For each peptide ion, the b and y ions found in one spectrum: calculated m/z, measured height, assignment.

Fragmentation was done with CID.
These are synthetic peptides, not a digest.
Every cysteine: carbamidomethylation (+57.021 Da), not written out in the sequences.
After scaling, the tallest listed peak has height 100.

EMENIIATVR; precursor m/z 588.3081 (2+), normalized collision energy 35
175.119 2 y1
261.090 3 b2
274.187 12 y2
375.235 25 y3
390.133 3 b3
446.272 60 y4
458.267 5 y8++
504.176 8 b4
523.787 3 y9++
559.356 100 y5
617.260 16 b5
672.440 7 y6
730.344 10 b6
786.483 10 y7
801.381 5 b7
902.429 3 b8
915.526 11 y8
1001.497 2 b9
1046.566 2 y9

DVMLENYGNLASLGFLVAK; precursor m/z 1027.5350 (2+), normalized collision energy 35
317.218 8 y3
346.143 9 b3
430.302 26 y4
453.276 3 y9++
459.227 6 b4
509.818 2 y10++
566.840 2 y11++
577.371 15 y5
588.270 13 b5
595.351 4 y12++
634.392 99 y6
702.313 8 b6
733.904 4 y14++
747.476 48 y7
798.425 11 y15++
834.508 100 y8
854.967 27 y16++
865.376 49 b7
905.545 85 y9
920.487 31 y17++
922.398 29 b8
970.021 19 y18++
1018.630 91 y10
1036.440 3 b9
1132.672 42 y11
1149.525 41 b10
1189.694 92 y12
1220.562 45 b11
1307.594 9 b12
1352.757 28 y13
1420.678 33 b13
1466.800 27 y14
1477.699 11 b14
1595.843 20 y15
1624.768 9 b15
1708.927 2 y16
1737.852 14 b16
1836.920 28 b17
1907.957 13 b18

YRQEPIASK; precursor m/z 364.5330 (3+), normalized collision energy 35
224.619 1 b3++
234.145 4 y2
258.163 80 y5++
289.140 100 b4++
305.182 58 y3
320.172 7 b2
322.684 1 y6++
337.666 30 b5++
386.714 3 y7++
394.208 42 b6++
418.266 14 y4
429.727 7 b7++
448.230 9 b3
464.764 3 y8++
473.243 1 b8++
515.319 64 y5
577.273 32 b4
674.326 4 b5

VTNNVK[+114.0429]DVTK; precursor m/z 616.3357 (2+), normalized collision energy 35
201.123 5 b2
248.160 11 y2
315.166 2 b3
347.229 13 y3
429.209 14 b4
459.256 5 y7++
462.256 36 y4
492.759 3 b8++
516.278 74 y8++
528.278 28 b5
566.801 51 y9++
704.394 100 y5
770.416 12 b6
803.462 24 y6
885.442 11 b7
917.505 21 y7
984.511 11 b8
1031.548 26 y8
1085.559 11 b9
1132.596 2 y9

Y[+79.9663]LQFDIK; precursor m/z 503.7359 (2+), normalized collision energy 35
147.113 5 y1
260.197 12 y2
325.679 1 y5++
357.121 61 b2
375.224 25 y3
485.180 32 b3
522.292 100 y4
632.248 21 b4
650.351 90 y5
747.275 12 b5
763.435 2 y6
860.359 38 b6

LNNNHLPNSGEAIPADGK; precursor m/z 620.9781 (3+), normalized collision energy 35
204.134 3 y2
228.134 1 b2
244.129 2 y5++
300.671 2 y6++
319.161 1 y3
390.198 1 y4
429.222 1 y9++
459.233 6 b8++
487.251 100 y5
502.749 8 b9++
531.260 8 b10++
578.286 18 y12++
593.279 3 b5
595.781 30 b11++
600.335 28 y6
631.300 20 b12++
634.828 3 y13++
671.372 41 y7
687.842 40 b13++
706.363 16 b6
736.368 1 b14++
760.379 2 y15++
800.415 12 y8
817.400 10 y16++
829.400 9 b16++
857.436 13 y9
874.422 2 y17++
917.459 4 b8
944.468 6 y10
1004.491 2 b9
1058.511 1 y11
1061.512 2 b10
1261.592 2 b12
1374.676 3 b13

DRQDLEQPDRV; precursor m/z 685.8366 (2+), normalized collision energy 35
272.135 2 b2
274.187 7 y2
400.194 4 b3
428.730 17 y7++
443.207 2 b7++
486.267 6 y4
491.733 1 b8++
515.221 24 b4
549.247 2 b9++
614.326 13 y5
627.297 62 b10++
628.305 100 b5
743.368 3 y6
757.348 10 b6
856.452 28 y7
885.406 8 b7
971.479 4 y8
982.459 3 b8
1097.486 12 b9
1099.538 3 y9

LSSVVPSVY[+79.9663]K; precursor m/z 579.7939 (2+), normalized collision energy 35
201.123 4 b2
337.151 1 y5++
386.686 2 y6++
387.224 7 b4
390.142 3 y2
479.736 8 y8++
486.292 25 b5
523.252 2 y9++
673.296 100 y5
769.445 1 b8
772.364 42 y6
871.432 6 y7
958.465 18 y8
1045.497 3 y9

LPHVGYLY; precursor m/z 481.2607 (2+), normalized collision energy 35
182.081 44 y1
295.165 14 y2
334.182 4 b6++
348.203 4 b3
390.724 13 b7++
424.719 1 y7++
447.271 5 b4
458.229 10 y3
504.293 2 b5
515.250 1 y4
614.318 2 y5
667.356 26 b6
780.440 100 b7
848.430 2 y7

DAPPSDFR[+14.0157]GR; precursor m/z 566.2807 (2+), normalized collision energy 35
424.722 3 y7++
468.209 1 b5
473.249 20 y8++
508.767 100 y9++
549.326 9 y4
583.236 1 b6
848.437 2 y7

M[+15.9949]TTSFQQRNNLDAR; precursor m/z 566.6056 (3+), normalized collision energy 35
175.119 1 y1
246.156 72 y2
249.090 14 b2
350.138 3 b3
361.183 4 y3
429.731 6 y7++
437.170 1 b4
474.267 6 y4
493.760 14 y8++
498.732 1 b8++
555.753 72 b9++
557.789 25 y9++
588.310 1 y5
612.775 6 b10++
631.323 18 y10++
669.317 4 b11++
674.839 61 y11++
702.353 3 y6
712.297 3 b6
725.363 100 y12++
726.830 45 b12++
775.887 14 y13++